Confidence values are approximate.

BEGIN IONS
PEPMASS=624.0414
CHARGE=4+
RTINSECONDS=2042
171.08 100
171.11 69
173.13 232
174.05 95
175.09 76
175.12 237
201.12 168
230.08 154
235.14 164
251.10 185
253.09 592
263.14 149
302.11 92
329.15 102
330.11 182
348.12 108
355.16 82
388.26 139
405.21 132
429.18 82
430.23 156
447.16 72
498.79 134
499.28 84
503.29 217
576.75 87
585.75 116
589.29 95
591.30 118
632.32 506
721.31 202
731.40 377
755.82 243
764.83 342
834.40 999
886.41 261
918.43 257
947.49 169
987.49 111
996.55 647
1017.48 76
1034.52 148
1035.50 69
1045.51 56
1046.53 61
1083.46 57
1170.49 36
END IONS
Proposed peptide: KHKDNEDESSSTTSLCVEDIQK
Assignment confidence: probable
Elemental formula: C100H165N29O43S; Theoretical neutral mass: 2492.1337 Da; Mass error: +1.1 ppm; Species: Mus musculus
Fragment ions: {"388.26": "y3", "447.16": "internal CVED", "503.29": "y4", "576.75": "b10-H2O^2", "585.75": "b10^2", "632.32": "y5", "721.31": "b13-H2O^2", "731.40": "y6", "764.83": "b14-H2O^2", "834.40": "y7", "947.49": "y8", "1017.48": "y9-NH3", "1034.52": "y9", "1083.46": "b9", "1170.49": "b10"}

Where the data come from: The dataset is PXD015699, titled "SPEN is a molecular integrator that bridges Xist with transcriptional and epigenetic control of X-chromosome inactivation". In terms of species, the sample is from Mus musculus. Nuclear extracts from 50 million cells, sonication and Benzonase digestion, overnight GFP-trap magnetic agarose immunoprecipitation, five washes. The sample: material: nuclear extract; extract: GFP-trap immunoprecipitate. Digestion was done with trypsin. The peptide ions were fragmented by HCD; the mass spectrometer was Q Exactive HF-X.